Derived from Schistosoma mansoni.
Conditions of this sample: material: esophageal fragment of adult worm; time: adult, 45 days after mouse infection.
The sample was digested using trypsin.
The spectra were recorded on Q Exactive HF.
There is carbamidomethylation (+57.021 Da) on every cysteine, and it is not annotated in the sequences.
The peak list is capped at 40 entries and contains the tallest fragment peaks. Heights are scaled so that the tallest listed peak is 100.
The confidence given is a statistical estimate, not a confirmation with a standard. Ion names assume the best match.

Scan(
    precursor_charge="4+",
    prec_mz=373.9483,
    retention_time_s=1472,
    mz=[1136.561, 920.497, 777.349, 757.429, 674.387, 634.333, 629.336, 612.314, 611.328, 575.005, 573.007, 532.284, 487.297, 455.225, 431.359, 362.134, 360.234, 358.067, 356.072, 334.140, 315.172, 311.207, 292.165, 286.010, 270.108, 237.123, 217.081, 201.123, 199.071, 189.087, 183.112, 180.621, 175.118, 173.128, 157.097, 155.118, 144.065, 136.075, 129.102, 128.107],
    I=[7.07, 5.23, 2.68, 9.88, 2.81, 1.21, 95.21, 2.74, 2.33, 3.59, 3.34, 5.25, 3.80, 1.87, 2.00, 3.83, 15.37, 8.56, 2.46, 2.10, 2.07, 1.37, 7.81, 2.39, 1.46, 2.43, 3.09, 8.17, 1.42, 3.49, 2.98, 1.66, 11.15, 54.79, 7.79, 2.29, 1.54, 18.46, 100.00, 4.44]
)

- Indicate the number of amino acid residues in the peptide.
  Peptide length = 14 residues.

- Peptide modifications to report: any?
  No, none.

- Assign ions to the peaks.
  175.118: y1
360.234: y3
180.621: y3^2+
532.284: y5
629.336: y6
315.172: y6^2+
757.429: y7
920.497: y8
1136.561: y10
157.097: b2
611.328: y6-H2O
612.314: y6-NH3
129.102: a2
173.128: int. VT-CO
183.112: int. VT-H2O
189.087: int. DT-CO
199.071: int. DT-H2O
201.123: int. VT
217.081: int. DT
270.108: int. PGD
292.165: int. YK
455.225: int. PGDGK
136.075: imm(Y)

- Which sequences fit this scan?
  #1 GVTVDTYKPGDGKR | confident, 99%

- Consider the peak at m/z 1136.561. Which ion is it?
  The ion y10 accounts for m/z 1136.561: the last 10 residues (DTYKPGDGKR), charge 1+.

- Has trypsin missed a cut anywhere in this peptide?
  missed=1; after K13.

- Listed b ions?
  b2.